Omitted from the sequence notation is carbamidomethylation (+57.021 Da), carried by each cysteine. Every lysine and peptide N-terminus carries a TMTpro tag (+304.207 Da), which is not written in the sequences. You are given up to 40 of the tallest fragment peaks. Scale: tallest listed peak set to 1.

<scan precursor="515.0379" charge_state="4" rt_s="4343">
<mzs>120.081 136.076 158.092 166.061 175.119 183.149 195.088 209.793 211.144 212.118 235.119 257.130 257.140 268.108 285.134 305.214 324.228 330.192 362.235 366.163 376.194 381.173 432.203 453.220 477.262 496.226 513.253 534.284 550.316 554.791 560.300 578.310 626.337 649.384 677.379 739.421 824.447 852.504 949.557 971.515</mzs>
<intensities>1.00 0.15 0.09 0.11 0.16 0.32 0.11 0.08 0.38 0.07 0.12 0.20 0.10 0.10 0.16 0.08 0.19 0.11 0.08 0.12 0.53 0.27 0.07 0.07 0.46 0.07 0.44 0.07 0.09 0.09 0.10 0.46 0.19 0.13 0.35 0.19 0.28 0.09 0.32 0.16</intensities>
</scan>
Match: GDTVFFHPLLIHGSGR
Chance of being right: 99%
PTMs: only the fixed ones
Elemental formula: C89[13C]7H146N24[15N]2O24
Calculated monoisotopic mass: 2056.1179 Da
Precursor mass error: +2.2 ppm
Intensity explained: 86%
Bond coverage: 13 of 15
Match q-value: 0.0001
From protein: Phytanoyl-CoA dioxygenase, peroxisomal (Phyh, P57093)
Explained peaks: 120.08 immonium F | 158.09 y(1)-NH3 | 175.12 y(1) | 183.15 internal-PL-CO | 195.09 internal-HG | 211.14 internal-PL | 235.12 internal-HP | 257.13 y(5)++ | 257.14 internal-FH-CO | 285.13 internal-FH | 305.21 whole tag | 324.23 internal-PLL | 362.24 b(1) | 376.19 y(4) | 432.20 internal-FFH | 477.26 b(2) | 496.23 y(5)-NH3 | 513.25 y(5) | 550.32 a(3) | 554.79 b(7)++ | 560.30 b(3)-H2O | 578.31 b(3) | 626.34 y(6) | 649.38 a(4) | 677.38 b(4) | 739.42 y(7) | 824.45 b(5) | 852.50 y(8) | 949.56 y(9) | 971.52 b(6)

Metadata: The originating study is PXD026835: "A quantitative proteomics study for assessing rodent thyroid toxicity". The sample originates from Rattus norvegicus. Experimental condition: strain: Wistar (RjHan:WI), male; material: liver; fraction: 2. Digestion of the proteins employed trypsin. Fragmentation by HCD; spectra measured on Q Exactive HF.